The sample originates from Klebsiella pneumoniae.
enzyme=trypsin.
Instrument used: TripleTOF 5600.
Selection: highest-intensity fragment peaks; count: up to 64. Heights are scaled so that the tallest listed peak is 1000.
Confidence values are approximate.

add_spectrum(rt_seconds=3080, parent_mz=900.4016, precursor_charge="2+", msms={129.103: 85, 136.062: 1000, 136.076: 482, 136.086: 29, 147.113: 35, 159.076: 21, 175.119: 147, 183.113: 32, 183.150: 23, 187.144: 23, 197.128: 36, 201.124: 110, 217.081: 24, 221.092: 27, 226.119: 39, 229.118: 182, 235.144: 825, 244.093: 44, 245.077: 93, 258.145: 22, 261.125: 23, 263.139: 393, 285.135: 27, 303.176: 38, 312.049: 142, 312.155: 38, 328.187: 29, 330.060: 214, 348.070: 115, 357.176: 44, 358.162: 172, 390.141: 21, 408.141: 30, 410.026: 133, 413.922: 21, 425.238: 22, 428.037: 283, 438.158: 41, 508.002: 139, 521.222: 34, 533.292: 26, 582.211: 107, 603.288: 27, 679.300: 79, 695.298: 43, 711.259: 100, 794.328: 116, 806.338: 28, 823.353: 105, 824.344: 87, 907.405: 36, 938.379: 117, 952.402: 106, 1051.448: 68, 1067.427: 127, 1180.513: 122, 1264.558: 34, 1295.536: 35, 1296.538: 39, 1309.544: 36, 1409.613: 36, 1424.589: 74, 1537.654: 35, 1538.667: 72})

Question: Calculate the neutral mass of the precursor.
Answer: Applying (m/z − 1.00728) × 2 yields 1798.789 Da.

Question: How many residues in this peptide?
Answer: The peptide is 12 residues long.

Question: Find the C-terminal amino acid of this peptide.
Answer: R (arginine).

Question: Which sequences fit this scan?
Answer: YVIDELDQIC(gsh)QR
Posterior probability: 90%
Also possible: none

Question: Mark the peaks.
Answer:
- 136.076: Y immonium
- 175.119: y1
- 235.144: a2
- 263.139: b2
- 303.176: y2
- 328.187: int. VID
- 357.176: int. LDQ
- 358.162: int. IDE
- 711.259: y3
- 824.344: y4
- 952.402: y5
- 1067.427: y6
- 1180.513: y7
- 1309.544: y8
- 1424.589: y9
- 1537.654: y10

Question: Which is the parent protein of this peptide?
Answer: UPF0325 protein KPN78578_01770 (KPN78578_01770, A6T4W7), residues 78 to 89.